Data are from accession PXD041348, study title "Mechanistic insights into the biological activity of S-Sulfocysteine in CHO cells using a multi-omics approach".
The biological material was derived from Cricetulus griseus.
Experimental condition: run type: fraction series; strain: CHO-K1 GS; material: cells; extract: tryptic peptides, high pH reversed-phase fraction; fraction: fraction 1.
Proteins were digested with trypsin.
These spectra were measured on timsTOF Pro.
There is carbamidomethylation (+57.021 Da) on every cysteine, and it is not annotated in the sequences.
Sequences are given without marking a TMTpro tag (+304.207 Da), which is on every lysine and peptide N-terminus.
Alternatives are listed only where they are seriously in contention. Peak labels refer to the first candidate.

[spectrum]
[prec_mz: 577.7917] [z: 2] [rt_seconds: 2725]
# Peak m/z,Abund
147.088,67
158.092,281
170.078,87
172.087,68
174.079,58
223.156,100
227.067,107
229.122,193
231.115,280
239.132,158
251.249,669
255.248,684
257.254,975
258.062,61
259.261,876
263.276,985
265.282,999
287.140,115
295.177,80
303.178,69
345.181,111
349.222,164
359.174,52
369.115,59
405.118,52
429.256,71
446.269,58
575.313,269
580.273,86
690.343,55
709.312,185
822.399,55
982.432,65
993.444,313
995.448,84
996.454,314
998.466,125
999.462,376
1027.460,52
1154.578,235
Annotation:
mz,ion
158.09,y1-NH3+
446.27,y4+
575.31,y5+
580.27,b2+
690.34,y6+
709.31,b3+
822.40,b4+
1154.58,precursor+
ID: CDEITGR (confidence 75%); alternatively anything else (confidence 25%)
Measured neutral mass: 1153.569 Da